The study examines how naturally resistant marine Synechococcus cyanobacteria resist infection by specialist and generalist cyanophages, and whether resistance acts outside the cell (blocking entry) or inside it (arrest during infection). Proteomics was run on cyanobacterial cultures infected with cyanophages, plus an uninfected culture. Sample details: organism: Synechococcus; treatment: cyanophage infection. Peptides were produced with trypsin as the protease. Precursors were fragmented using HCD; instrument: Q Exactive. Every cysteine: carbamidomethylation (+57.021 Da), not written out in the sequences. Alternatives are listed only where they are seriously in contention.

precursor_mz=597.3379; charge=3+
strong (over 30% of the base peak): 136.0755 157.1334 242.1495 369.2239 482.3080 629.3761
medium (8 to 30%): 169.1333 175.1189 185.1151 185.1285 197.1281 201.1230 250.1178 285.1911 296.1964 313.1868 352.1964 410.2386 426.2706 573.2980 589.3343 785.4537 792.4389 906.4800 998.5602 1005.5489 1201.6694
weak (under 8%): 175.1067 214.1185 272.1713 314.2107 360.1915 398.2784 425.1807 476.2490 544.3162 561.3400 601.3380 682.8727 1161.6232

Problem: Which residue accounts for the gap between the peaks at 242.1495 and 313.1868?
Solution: Observed difference: 71.0373. Matching residue: alanine (A). Residue mass: 71.0371.

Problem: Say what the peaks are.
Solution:
136.0755: immonium Y
157.1334: a2
169.1333: internal PV-CO
175.1189: y1
185.1151: y3²⁺
185.1285: b2
197.1281: internal PV
214.1185: internal VN
242.1495: b3
272.1713: y2
285.1911: a4
296.1964: internal PVV
313.1868: b4
352.1964: y3-NH3
360.1915: internal YPV
369.2239: y3
398.2784: a5
410.2386: internal PVVN
425.1807: internal NYF
426.2706: b5
476.2490: internal VVNY
482.3080: y4
561.3400: a6
573.2980: internal PVVNY
589.3343: b6
601.3380: y10²⁺
629.3761: y5
682.8727: y11²⁺
785.4537: b8
792.4389: y6
906.4800: y7
998.5602: b10
1005.5489: y8
1161.6232: b11
1201.6694: y10

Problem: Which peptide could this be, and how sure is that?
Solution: ALGALYPVVNYFIPPR (confidence 99%)

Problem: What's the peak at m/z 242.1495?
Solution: m/z 242.1495 is identified as b3, representing the first 3 residues (ALG), charge 1+.

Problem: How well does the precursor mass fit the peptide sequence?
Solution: Computed m/z 597.3382, giving -0.4 ppm error.

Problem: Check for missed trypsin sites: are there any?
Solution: No missed cleavages.